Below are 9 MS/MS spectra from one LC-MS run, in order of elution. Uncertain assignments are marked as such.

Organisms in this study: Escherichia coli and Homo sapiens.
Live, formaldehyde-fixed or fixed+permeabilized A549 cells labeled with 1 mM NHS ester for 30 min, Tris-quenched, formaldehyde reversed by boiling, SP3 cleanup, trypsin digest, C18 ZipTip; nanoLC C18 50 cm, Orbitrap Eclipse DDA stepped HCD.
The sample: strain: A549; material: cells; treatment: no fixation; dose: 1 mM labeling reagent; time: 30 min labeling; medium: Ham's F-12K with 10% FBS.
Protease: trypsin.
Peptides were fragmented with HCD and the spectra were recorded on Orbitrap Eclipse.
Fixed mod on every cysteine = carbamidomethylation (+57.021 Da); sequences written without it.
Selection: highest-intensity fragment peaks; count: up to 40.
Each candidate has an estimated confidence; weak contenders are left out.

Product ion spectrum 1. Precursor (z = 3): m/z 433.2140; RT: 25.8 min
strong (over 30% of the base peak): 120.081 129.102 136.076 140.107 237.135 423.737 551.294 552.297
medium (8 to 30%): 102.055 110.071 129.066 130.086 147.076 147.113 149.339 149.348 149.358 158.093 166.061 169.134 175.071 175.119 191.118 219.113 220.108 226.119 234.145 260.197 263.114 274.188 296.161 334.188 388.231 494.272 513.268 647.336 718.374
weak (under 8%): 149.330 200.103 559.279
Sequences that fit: {"FASSEK(+56.03)HSYGK at M+1": 0.25}
Observed mass: 1296.620 Da (M+1 peak)
Annotated peaks: 102.055 -> immonium E, 110.071 -> immonium H, 120.081 -> immonium F, 129.102 -> y1-H2O, 130.086 -> y1-NH3, 136.076 -> immonium Y, 147.113 -> y1, 191.118 -> a2, 219.113 -> b2

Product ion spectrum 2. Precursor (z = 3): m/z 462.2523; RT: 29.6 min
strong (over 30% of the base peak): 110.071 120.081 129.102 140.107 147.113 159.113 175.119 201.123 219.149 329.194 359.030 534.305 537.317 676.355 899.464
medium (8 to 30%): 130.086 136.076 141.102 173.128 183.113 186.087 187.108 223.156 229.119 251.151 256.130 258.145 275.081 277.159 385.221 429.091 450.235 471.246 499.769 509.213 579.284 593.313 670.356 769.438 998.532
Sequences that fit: {"LSSVVTQHDSK(+56.03)K": 0.40}
Observed mass: 1383.735 Da
Annotated peaks: 110.071 -> immonium H, 129.102 -> y1-H2O, 130.086 -> y1-NH3, 147.113 -> y1, 173.128 -> a2, 183.113 -> b2-H2O, 201.123 -> b2, 258.145 -> y4-H2O(2+), 450.235 -> y7(2+), 499.769 -> y8(2+), 670.356 -> y5, 899.464 -> y7, 998.532 -> y8

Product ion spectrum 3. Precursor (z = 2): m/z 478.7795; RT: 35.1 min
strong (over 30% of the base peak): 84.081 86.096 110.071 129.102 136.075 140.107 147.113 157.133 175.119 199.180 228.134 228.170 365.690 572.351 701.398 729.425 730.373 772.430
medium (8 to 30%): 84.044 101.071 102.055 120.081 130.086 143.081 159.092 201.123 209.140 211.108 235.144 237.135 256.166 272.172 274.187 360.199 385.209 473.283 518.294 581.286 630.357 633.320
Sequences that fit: {"K(+56.03)AEVINAR": 0.85, "(+56.03)-KAEVINAR": 0.05}
Too few site-determining ions to place the modification firmly.
PTMs: propionylation on K1 | Elemental formula: C41H73N13O13 | Bond coverage: 6 of 7 | Observed mass: 955.544 Da | Order not fixed by the main ion series: N6-A7
Annotated peaks for the leading candidate: 84.044 -> immonium E-H2O, 86.096 -> immonium L/I, 102.055 -> immonium E, 157.133 -> a1, 175.119 -> y1, 228.170 -> a2, 256.166 -> b2, 360.199 -> y3, 385.209 -> b3, 473.283 -> y4, 572.351 -> y5, 701.398 -> y6, 772.430 -> y7

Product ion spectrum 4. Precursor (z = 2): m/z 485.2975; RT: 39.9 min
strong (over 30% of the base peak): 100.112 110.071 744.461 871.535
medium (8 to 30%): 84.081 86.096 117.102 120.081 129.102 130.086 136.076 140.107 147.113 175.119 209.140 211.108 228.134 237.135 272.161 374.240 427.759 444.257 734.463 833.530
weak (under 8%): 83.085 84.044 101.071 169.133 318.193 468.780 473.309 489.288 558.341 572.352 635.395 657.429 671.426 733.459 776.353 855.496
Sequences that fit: {"HVVFGK(+56.03)VK": 0.35}
Observed mass: 968.580 Da
Annotated peaks: 84.081 -> immonium K-NH3, 110.071 -> immonium H, 120.081 -> immonium F, 129.102 -> y1-H2O, 130.086 -> y1-NH3, 147.113 -> y1, 209.140 -> a2, 237.135 -> b2, 318.193 -> b3-H2O, 733.459 -> y6

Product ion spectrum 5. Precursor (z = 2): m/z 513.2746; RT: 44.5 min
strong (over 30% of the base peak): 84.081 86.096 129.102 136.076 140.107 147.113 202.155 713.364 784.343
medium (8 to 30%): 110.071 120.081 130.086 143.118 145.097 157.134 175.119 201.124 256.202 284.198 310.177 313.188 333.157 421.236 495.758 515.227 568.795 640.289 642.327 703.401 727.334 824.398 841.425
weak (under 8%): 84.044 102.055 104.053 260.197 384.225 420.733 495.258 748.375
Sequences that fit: {"K(+56.03)QAFNAYK": 0.85}
PTMs: propionylation on K1 | Elemental formula: C48H72N12O13 | Bond coverage: 6 of 7 | Observed mass: 1024.535 Da | Order not fixed by the main ion series: N5-A6
Annotated peaks: 84.044 -> immonium Q-NH3, 84.081 -> immonium K-NH3, 120.081 -> immonium F, 129.102 -> y1-H2O, 130.086 -> y1-NH3, 136.076 -> immonium Y, 147.113 -> y1, 157.134 -> a1, 310.177 -> y2, 313.188 -> b2, 333.157 -> int AFN, 384.225 -> b3, 495.258 -> y4, 642.327 -> y5, 713.364 -> y6, 824.398 -> y7-NH3, 841.425 -> y7

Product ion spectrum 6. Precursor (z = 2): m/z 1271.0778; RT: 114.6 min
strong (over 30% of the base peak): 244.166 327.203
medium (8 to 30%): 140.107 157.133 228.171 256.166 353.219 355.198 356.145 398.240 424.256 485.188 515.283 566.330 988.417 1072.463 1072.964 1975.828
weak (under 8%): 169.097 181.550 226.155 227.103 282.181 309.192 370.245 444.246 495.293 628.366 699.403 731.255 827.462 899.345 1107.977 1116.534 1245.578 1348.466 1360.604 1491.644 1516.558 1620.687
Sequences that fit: {"K(+56.03)AAAPAPEEEMDECEQALAAEPK": 0.85, "(+56.03)-KAAAPAPEEEMDECEQALAAEPK": 0.05}
Too few site-determining ions to place the modification firmly.
PTMs: propionylation on K1 | Elemental formula: C106H169N27O41S2 | Bond coverage: 16 of 22 | Observed mass: 2540.141 Da | Order not fixed by the main ion series: K1-A2, P7-E9, C14-E15, A20-E21, P22-K23
Annotated peaks for the leading candidate: 157.133 -> a1, 169.097 -> int AP, 226.155 -> y2-H2O, 227.103 -> int PE, 228.171 -> a2, 244.166 -> y2, 256.166 -> b2, 309.192 -> b3-H2O, 327.203 -> b3, 355.198 -> y3-H2O, 356.145 -> int PEE, 370.245 -> a4, 398.240 -> b4, 444.246 -> y4, 485.188 -> int PEEE, 495.293 -> b5, 515.283 -> y5, 566.330 -> b6, 628.366 -> y6, 699.403 -> y7, 731.255 -> int PEEEMD, 827.462 -> y8, 988.417 -> y17(2+), 1072.463 -> y19(2+), 1072.964 -> y19(2+) M+1, 1107.977 -> y20(2+), 1116.534 -> y10, 1245.578 -> y11, 1360.604 -> y12, 1491.644 -> y13, 1620.687 -> y14, 1975.828 -> y17

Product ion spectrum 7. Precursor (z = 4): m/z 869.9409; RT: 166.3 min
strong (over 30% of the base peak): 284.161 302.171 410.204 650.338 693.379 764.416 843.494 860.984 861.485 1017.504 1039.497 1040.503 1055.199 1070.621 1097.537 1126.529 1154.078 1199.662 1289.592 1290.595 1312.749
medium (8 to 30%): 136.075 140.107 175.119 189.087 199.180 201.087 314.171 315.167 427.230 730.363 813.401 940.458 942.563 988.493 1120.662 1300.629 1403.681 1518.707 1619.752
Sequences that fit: not identified
Observed mass: 3475.734 Da

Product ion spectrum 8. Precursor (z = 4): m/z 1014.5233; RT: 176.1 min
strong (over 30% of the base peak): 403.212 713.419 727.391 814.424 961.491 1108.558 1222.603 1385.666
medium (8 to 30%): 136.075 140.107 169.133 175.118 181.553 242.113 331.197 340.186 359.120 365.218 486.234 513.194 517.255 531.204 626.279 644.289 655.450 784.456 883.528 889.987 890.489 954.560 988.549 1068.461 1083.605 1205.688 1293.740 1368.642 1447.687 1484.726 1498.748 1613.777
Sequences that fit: {"FLPREEGPYEVEVTYDGVPVPGSPFPLEAVAPTK(+56.03)PSK": 0.40}
Observed mass: 4054.064 Da
Annotated peaks: 136.075 -> immonium Y, 331.197 -> y3, 713.419 -> y6, 784.456 -> y7, 883.528 -> y8, 889.987 -> y17(2+), 890.489 -> y17(2+) M+1, 954.560 -> y9, 1083.605 -> y10, 1293.740 -> y12

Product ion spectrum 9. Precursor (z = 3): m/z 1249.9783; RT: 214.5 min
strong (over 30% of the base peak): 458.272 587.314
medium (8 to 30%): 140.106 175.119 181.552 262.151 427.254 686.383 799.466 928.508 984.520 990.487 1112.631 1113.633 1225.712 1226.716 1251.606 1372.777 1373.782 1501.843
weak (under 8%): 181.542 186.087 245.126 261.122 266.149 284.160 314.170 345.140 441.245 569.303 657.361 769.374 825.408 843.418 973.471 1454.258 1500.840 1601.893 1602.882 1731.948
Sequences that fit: {"GQLTTDQVFPYPSVLNEEQTQFLK(+56.03)ELVEPVSR": 0.40}
Observed mass: 3746.913 Da
Annotated peaks: 175.119 -> y1, 186.087 -> b2, 245.126 -> y2-NH3, 261.122 -> int PY, 262.151 -> y2, 266.149 -> int PSV-H2O, 284.160 -> int PSV, 314.170 -> int K(+56.03)E, 345.140 -> int TDQ, 427.254 -> int LK(+56.03)E, 441.245 -> y4-NH3, 458.272 -> y4, 569.303 -> y5-H2O, 587.314 -> y5, 657.361 -> int PYPSVL, 686.383 -> y6, 799.466 -> y7, 825.408 -> b8-H2O, 843.418 -> b8, 928.508 -> y8, 990.487 -> b9, 1112.631 -> y9, 1113.633 -> y9 M+1, 1225.712 -> y10, 1226.716 -> y10 M+1, 1372.777 -> y11, 1373.782 -> y11 M+1, 1500.840 -> y12, 1501.843 -> y12 M+1, 1601.893 -> y13